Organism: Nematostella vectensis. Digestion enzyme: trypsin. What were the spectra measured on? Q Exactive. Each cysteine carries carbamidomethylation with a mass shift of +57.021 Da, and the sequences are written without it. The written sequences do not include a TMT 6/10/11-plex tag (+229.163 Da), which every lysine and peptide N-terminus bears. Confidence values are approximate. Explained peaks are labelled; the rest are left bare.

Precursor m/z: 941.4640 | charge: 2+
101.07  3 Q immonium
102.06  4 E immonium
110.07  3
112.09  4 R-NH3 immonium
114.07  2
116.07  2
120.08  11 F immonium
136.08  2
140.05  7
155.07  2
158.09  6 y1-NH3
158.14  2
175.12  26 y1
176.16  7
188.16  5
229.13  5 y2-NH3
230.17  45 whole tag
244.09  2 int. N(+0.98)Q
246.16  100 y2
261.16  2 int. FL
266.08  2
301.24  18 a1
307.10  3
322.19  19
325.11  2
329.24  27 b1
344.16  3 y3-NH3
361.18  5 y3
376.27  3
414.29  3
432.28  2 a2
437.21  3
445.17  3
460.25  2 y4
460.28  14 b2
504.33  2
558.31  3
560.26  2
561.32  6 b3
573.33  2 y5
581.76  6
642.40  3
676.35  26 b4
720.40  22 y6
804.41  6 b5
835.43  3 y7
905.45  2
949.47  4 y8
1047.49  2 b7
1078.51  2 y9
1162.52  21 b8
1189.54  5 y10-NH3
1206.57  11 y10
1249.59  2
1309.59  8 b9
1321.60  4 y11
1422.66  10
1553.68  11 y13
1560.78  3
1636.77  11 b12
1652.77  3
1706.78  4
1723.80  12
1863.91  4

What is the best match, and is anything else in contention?
VMTN(+0.98)QENDFLVDAR (almost certain)